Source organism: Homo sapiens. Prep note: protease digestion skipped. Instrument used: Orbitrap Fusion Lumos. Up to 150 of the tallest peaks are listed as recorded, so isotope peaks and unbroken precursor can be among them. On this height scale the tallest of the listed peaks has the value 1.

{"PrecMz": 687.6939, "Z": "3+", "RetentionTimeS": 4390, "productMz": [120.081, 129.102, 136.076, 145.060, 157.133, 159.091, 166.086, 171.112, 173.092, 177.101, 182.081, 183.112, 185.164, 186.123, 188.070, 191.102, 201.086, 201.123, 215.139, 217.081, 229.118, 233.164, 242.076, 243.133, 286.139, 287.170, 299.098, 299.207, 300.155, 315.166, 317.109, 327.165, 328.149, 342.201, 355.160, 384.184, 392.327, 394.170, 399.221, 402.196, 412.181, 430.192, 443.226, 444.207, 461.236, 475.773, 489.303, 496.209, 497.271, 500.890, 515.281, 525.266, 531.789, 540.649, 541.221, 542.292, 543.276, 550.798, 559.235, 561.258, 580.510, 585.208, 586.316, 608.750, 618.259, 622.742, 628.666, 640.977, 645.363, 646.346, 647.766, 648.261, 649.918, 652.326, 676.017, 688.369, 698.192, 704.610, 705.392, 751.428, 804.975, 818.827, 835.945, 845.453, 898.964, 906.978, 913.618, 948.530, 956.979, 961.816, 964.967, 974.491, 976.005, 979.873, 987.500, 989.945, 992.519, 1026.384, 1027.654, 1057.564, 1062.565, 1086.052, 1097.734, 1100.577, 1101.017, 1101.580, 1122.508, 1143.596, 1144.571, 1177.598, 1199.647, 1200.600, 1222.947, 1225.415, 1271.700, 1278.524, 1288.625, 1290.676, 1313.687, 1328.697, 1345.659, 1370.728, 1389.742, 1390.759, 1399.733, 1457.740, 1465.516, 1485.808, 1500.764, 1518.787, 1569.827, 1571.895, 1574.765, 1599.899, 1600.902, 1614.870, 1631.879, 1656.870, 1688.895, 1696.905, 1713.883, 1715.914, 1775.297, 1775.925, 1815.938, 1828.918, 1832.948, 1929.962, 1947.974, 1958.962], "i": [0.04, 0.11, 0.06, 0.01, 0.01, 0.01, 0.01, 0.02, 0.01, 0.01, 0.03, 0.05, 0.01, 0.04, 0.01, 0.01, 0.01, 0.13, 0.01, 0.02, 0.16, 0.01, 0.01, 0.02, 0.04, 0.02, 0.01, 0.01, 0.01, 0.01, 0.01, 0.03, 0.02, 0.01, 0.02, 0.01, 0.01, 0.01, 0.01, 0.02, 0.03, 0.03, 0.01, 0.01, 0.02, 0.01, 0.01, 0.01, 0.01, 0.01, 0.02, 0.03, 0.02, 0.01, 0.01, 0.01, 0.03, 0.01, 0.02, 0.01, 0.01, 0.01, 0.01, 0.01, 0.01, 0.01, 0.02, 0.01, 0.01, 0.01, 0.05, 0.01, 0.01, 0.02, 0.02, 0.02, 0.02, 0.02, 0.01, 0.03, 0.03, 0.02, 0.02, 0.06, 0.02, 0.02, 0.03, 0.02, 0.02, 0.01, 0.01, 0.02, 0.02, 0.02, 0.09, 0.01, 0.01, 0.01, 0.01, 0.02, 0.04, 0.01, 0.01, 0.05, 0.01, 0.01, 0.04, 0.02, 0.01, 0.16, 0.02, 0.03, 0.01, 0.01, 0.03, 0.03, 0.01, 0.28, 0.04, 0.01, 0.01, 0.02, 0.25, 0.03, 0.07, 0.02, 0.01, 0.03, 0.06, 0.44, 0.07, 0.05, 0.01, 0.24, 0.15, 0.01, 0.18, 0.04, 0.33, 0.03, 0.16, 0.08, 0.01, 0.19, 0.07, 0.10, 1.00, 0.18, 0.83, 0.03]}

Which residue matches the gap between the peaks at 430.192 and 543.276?
A gap of 113.084 fits leucine or isoleucine (L/I), residue mass 113.084.

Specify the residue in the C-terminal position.
Threonine, i.e. T.

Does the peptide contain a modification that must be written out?
No, none.

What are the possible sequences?
LDGSGLEVIDAMRSQLGKAT (confident, 99%)

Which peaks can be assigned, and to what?
y18 (1832.948), y19 (1947.974), y14 (1518.787), y16 (1688.895), y12 (1290.676), y13 (1389.742), y17 (1775.925), y19-H2O (1929.962), y15 (1631.879), b2 (229.118), y11 (1177.598), a2 (201.123), y10 (1062.565), b3 (286.139), int. GK (186.123), b5-H2O (412.181), b6 (543.276), b5 (430.192), b6-H2O (525.266), a6 (515.281), b4-H2O (355.160), y19++ (974.491), int. GL (171.112), int. LE (243.133), y16-H2O++ (835.945), y10++ (531.789), a5 (402.196), int. GLE (300.155), int. GLEV (399.221), int. LGK (299.207), int. LEV (342.201), y2 (191.102), int. GSGL (315.166), y5 (489.303), int. LE-CO (215.139), y2-H2O (173.092), int. DGSG (317.109), int. GS (145.060)

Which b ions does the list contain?
b2, b3, b5 and b6.

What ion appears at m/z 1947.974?
The ion observed at m/z 1947.974 is y19. It represents the last 19 residues (DGSGLEVIDAMRSQLGKAT), charge 1+.